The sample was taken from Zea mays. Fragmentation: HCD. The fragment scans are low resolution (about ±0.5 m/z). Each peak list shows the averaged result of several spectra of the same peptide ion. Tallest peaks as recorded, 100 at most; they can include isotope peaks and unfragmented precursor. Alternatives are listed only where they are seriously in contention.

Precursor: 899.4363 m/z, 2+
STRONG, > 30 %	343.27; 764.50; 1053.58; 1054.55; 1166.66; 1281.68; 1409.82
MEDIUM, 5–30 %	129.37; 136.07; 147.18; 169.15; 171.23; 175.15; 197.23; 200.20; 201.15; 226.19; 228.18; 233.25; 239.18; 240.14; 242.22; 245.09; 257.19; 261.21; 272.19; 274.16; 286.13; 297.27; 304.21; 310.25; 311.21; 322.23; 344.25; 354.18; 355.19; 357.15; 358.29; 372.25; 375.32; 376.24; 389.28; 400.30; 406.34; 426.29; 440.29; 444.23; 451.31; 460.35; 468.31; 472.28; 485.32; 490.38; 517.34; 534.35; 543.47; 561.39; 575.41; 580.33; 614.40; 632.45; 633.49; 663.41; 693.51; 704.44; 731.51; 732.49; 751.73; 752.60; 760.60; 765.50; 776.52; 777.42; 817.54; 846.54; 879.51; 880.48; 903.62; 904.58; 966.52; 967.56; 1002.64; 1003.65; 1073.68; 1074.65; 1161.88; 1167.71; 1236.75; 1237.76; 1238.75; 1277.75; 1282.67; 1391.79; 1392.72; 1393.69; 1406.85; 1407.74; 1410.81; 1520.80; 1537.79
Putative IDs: {"FLQQDISSDALEEFR": 0.99}
PTMs: none
Formula: C79H120N20O28
Calculated mass: 1796.8581 Da
Order not fixed by the main ion series: F1-L2
Fragment ions: y1+ at 175.15, y2+ at 322.23, y3+ at 451.31, y4+ at 580.33, y5+ at 693.51, y6+ at 764.50, y7+ at 879.51, y7++ at 440.29, y8+ at 966.52, y9+ at 1053.58, y10+ at 1166.66, y11+ at 1281.68, y12+ at 1409.82, y13+ at 1537.79, b2+ at 261.21, b3+ at 389.28, b4+ at 517.34, b5+ at 632.45, y2-H2O+ at 304.21, y12-H2O+ at 1391.79, y12-NH3+ at 1392.72, y13-NH3+ at 1520.80, y13-H2O++ at 760.60, b3-NH3+ at 372.25, b5-H2O+ at 614.40, a2+ at 233.25, b5+ isotope at 633.49, y6+ isotope at 765.50, y7+ isotope at 880.48, y8+ isotope at 967.56, y9+ isotope at 1054.55, y10+ isotope at 1167.71, y11+ isotope at 1282.67, y12-NH3+ isotope at 1393.69, y12+ isotope at 1410.81